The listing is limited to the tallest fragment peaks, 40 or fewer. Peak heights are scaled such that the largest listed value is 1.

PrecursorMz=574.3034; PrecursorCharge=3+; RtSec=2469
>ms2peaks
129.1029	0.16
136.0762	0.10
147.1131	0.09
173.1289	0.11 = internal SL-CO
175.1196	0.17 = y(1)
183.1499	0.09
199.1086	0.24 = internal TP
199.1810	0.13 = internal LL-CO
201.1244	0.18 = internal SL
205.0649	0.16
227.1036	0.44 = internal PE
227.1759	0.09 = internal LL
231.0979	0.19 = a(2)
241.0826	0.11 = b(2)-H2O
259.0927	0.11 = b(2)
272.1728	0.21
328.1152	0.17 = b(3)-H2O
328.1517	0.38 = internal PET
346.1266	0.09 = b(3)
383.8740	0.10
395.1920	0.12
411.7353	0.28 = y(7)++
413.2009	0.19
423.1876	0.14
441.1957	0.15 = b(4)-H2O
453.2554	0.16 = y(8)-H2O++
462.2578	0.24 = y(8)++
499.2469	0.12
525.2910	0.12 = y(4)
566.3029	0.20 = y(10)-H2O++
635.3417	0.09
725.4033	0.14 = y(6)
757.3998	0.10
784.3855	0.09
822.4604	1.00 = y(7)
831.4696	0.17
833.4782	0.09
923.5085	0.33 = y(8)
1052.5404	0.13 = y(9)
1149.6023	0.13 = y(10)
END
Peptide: EESLLPETPTVNHVR [confident]
Formula: C74H121N21O26; Calculated monoisotopic mass: 1719.8792 Da; Bond coverage: 9 of 14; Protein match: Protein inturned (INTU, Q9ULD6); Species: Homo sapiens; Residues whose order the peaks leave open: T10-V11, N12-V14

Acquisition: Origin (species): Homo sapiens. The method of fragmentation was HCD.